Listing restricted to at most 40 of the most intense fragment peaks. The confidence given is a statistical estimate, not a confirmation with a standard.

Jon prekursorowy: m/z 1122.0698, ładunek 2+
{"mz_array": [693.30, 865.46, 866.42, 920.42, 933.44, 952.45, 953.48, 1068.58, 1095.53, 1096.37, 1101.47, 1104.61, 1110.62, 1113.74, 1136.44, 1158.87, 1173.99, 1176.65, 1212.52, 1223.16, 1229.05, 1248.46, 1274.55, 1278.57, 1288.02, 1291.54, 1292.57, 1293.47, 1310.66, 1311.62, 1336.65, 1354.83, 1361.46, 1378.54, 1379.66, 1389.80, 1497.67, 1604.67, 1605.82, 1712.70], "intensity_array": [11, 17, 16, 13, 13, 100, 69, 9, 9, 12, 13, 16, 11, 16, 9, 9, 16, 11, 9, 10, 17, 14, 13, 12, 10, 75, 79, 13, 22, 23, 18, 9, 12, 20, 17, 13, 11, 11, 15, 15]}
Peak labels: 865.46 -> y8; 952.45 -> y9; 1310.66 -> y12; 933.44 -> b8; 1176.65 -> b10; 1291.54 -> b11; 1378.54 -> b12; 1292.57 -> y12-H2O; 1274.55 -> b11-NH3; 1712.70 -> b16-H2O; 953.48 -> y9 13C; 1293.47 -> y12-H2O 13C; 1311.62 -> y12 13C; 1379.66 -> b12 13C
Sequence: [TMT6plex]-NSTGGTSVGWDSPPASPLQR
P(correct): 0.60

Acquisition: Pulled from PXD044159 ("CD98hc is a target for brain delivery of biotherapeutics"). Organism of origin: Homo sapiens. The peptides result from digestion with trypsin. Setup: Orbitrap Fusion, CID. Low-resolution MS/MS; allow 0.5 m/z on fragment masses.